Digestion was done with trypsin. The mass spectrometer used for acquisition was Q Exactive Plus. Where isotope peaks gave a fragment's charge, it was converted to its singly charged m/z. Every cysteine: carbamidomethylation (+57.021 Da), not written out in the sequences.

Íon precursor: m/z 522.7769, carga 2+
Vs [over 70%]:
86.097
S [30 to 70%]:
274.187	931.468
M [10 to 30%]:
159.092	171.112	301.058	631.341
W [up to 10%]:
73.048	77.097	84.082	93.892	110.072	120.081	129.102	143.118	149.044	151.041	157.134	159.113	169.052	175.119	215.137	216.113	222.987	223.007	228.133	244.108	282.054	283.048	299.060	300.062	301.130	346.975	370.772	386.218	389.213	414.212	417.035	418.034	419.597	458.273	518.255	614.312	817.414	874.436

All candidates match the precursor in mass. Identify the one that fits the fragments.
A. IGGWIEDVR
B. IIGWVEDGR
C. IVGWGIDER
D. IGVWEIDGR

Best fit: A
Per candidate, the matched b and y ions number 11 for A, 2 for B, 2 for C and 4 for D.

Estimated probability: 99%
Interpreted peaks: imm(L/I) 86.097, y8 931.468, y2 274.187, y5 631.341, imm(W) 159.092, b2 171.112, y4 518.255, y7 874.436, internal GW 244.108, a4 386.218, y1 175.119, internal GW-CO 216.113, b4 414.212, y3 389.213, a2 143.118, y6 817.414, internal GGW 301.130, b3 228.133, y5-NH3 614.312